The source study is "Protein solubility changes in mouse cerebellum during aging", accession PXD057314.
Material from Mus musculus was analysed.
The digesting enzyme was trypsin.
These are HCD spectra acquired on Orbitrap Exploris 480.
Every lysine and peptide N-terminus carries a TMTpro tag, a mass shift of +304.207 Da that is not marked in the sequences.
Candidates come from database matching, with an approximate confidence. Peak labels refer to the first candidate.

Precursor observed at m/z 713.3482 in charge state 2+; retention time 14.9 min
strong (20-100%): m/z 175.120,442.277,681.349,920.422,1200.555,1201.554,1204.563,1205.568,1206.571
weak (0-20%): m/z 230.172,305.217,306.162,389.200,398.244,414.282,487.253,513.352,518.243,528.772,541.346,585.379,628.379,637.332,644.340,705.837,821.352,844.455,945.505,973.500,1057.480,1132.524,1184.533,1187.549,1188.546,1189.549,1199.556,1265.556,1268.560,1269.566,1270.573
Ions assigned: prec-CH4SO^2+ at 681.349, y1 at 175.120, b1 at 442.277, y8-CH4SO at 920.422, a1 at 414.282, y7-CH4SO at 821.352, y4-CH4SO at 518.243, b2 at 541.346, b6^2+ at 487.253, y3-CH4SO at 389.200, b5 at 844.455, tag ion at 305.217, y2 at 306.162, b3 at 628.379, a2 at 513.352, b6 at 973.500, a6 at 945.505
Top candidate: HVSSEEM(ox)MR (prob. 0.90); or HVSSEEMM(ox)R (prob. 0.05)
Positional isomers that this scan does not fully resolve.
Modified residues: oxidation on M7
Theoretical neutral mass: 1424.6713 Da
Explained intensity: 43%
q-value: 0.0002
Observed mass: 1424.682 Da